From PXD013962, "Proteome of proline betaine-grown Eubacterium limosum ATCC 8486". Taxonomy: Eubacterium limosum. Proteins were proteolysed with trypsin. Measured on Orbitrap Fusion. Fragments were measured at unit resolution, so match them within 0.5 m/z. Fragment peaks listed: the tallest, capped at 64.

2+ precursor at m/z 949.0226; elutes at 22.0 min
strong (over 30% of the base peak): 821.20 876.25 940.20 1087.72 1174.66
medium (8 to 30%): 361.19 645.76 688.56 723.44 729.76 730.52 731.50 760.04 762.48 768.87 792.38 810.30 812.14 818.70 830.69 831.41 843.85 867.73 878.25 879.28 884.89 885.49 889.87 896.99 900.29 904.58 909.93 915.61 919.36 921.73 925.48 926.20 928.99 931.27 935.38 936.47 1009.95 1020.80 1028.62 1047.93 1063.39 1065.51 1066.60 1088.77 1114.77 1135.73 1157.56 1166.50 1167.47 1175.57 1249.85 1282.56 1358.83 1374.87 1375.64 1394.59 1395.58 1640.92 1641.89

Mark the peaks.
[(876.25, "b17++ or y17-H2O++"), (940.20, "prec-H2O++"), (1087.72, "y10"), (1174.66, "y11"), (821.20, "y16++"), (1640.92, "y16"), (818.70, "b16++"), (723.44, "b7"), (762.48, "y7"), (1020.80, "b10"), (1641.89, "y16 M+1"), (1135.73, "b11"), (1358.83, "y13"), (1175.57, "y11 M+1"), (361.19, "y3"), (1249.85, "b12"), (1088.77, "y10 M+1"), (1157.56, "y11-NH3")]

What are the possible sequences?
KKPANALSPIDNSSIVDK
Confidence: 0.99

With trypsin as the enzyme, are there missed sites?
The enzyme failed to cut after K1, giving a count of 1.

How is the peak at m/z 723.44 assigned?
m/z 723.44, ion b7, the first 7 residues (KKPANAL), charge 1+.

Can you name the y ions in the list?
y3, y7, y10, y11, y13 and y16.